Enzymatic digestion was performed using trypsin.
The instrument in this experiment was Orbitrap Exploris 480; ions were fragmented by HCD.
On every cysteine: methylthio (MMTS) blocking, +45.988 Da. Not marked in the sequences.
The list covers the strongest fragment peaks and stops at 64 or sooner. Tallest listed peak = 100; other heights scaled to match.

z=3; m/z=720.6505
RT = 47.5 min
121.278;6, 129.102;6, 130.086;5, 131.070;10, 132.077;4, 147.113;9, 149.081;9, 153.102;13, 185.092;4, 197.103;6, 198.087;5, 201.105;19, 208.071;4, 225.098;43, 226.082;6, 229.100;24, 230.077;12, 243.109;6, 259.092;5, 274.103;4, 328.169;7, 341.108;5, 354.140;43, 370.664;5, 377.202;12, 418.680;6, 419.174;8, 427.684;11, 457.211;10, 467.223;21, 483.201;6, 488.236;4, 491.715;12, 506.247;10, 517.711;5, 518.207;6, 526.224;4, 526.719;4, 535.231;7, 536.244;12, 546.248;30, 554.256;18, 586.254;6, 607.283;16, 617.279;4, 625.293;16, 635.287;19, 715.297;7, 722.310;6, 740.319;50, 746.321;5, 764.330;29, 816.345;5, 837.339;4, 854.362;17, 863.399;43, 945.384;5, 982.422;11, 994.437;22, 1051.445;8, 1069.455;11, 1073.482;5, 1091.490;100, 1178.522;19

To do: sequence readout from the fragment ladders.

The precursor m/z of 720.6505 at charge 3+ translates to a neutral mass of 2158.930 Da.

y fragments, read from the C-terminus, starting with one water and one proton (19.018):
y1 147.113: +128.095 = K
y3 377.202: +230.089 = tentatively E + T, or M + V, order unknown
y4 506.247: +129.045 = E
y5 635.287: +129.040 = E
y6 764.330: +129.043 = E
y7 863.399: +99.069 = V
y8 994.437: +131.038 = M
y9 1091.490: +97.053 = P
y10 1178.522: +87.032 = S
Difference between MH+ and the last y ion: 981.41 = a gap that this step does not resolve

b series, reading in from the N-terminus, initial value a proton (1.007):
b2 225.098: +224.091 = tentatively H + S, order unknown
b3 354.140: +129.042 = E
b4 467.223: +113.083 = L/I
b5 554.256: +87.033 = S
b6 625.293: +71.037 = A
b7 740.319: +115.026 = D
b8 854.362: +114.043 = N
b9 982.422: +128.060 = Q
b10 1069.455: +87.033 = S

These steps get as far as [224.091 Da]ELSADNQSPMVEEE[230.089 Da]K, leaving the gaps open. Mass does not tell L from I, so L stands for either.

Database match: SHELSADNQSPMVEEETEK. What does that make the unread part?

SH accounts for the 224.091 gap (calc. 224.091).
TE accounts for the 230.089 gap (calc. 230.090).
Calculated mass 2158.932 Da; observed 2158.930 Da.

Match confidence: confident
Matched peaks: y1-H2O = 129.10, y1-NH3 = 130.09, y1 = 147.11, SP internal = 185.09, a2 = 197.10, PM-CO internal = 201.11, b2 = 225.10, PM internal = 229.10, DN internal = 230.08, NQ internal = 243.11, EE internal = 259.09, SAD internal = 274.10, PMV internal = 328.17, b3 = 354.14, b7^2+ = 370.66, y3 = 377.20, b8-H2O^2+ = 418.68, b8-NH3^2+ = 419.17, b8^2+ = 427.68, PMVE internal = 457.21, b4 = 467.22, b9-NH3^2+ = 483.20, y4-H2O = 488.24, b9^2+ = 491.72, y4 = 506.25, b10-H2O^2+ = 526.22, b10-NH3^2+ = 526.72, b10^2+ = 535.23, b5-H2O = 536.24, y9^2+ = 546.25, b5 = 554.26, PMVEE internal = 586.25, b6-H2O = 607.28, y5-H2O = 617.28, b6 = 625.29, y5 = 635.29, PMVEEE internal = 715.30, b7-H2O = 722.31, b7 = 740.32, y6-H2O = 746.32, y6 = 764.33, b8-NH3 = 837.34, b8 = 854.36, y7 = 863.40, b9 = 982.42, y8 = 994.44, b10-H2O = 1051.45, b10 = 1069.46, y9-H2O = 1073.48, y9 = 1091.49, y10 = 1178.52